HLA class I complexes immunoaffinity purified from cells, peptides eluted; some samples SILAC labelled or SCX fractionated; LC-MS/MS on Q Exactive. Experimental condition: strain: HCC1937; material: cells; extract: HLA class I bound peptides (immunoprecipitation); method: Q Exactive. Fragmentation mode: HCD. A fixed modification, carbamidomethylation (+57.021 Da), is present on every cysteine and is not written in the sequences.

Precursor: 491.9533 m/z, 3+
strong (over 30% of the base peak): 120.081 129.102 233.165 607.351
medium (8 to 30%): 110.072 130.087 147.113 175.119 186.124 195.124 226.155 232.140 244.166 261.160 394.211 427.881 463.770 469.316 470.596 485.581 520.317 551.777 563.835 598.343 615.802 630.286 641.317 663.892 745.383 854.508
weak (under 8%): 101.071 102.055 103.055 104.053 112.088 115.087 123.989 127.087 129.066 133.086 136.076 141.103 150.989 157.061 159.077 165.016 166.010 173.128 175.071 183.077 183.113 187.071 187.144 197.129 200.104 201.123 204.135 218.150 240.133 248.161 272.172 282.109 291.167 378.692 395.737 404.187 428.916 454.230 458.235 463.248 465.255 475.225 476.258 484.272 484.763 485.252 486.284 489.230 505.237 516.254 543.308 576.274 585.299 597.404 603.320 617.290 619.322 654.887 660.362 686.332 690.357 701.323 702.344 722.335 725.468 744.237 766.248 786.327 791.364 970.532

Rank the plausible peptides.
FLSSGKEQKPKPK
Match probability: 99%
Alternatives: n/a

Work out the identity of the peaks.
Imm-Q 101.07, Imm-E 102.06, Imm-F 120.08, y1-H2O 129.10, y1-NH3 130.09, y1 147.11, SS-H2O internal 157.06, LS-CO internal 173.13, SS internal 175.07, LS-H2O internal 183.11, GK internal 186.12, LS internal 201.12, y2-H2O 226.16, a2 233.17, y2 244.17, b2 261.16, y4 469.32, precursor-NH3+++ 486.28, y9++ 520.32, y10++ 563.84, y5 597.40, y11-H2O++ 598.34, b6-NH3 603.32, y11++ 607.35, y12-H2O++ 654.89, y12++ 663.89, y6 725.47, y7 854.51

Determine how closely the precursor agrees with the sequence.
A theoretical m/z of 491.9523 puts the error at +2.0 ppm.

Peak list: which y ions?
y1, y2, y4, y5, y6, y7, y9, y10, y11 and y12.

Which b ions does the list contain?
b2.